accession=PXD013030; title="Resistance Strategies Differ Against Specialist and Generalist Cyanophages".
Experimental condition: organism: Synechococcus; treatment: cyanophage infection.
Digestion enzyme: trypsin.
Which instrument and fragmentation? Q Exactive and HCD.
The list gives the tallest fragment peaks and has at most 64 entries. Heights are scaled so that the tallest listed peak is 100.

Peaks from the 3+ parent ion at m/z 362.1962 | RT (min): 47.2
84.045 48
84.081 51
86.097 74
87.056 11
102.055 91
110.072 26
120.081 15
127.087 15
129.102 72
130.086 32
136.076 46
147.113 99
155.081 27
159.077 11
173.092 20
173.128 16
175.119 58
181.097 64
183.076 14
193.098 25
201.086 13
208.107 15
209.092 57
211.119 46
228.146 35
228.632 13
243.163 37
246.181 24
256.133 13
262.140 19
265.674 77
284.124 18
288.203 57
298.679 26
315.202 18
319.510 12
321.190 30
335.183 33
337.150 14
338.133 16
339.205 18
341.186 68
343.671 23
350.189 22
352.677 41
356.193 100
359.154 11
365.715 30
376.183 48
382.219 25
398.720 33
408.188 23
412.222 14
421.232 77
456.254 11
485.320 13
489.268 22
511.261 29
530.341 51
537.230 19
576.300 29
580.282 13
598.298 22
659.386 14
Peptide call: QPEAEGK(cam)IR
Estimated probability: 75%
Runners-up: something unlisted [25%]
Measured neutral mass: 1083.567 Da
Interpreted peaks: imm. E-H2O at 84.045 | imm. L/I at 86.097 | imm. E at 102.055 | y(1) at 175.119 | b(2)-H2O at 208.107 | b(2)-NH3 at 209.092 | y(4)²⁺ at 265.674 | y(2) at 288.203 | y(8)³⁺ at 319.510 | y(5)-H2O²⁺ at 321.190 | b(3)-H2O at 337.150 | b(3)-NH3 at 338.133 | p-H2O³⁺ at 356.193 | y(6)²⁺ at 365.715 | b(4)-H2O at 408.188 | y(7)-H2O²⁺ at 421.232 | y(4) at 530.341 | b(5)-H2O at 537.230 | y(5) at 659.386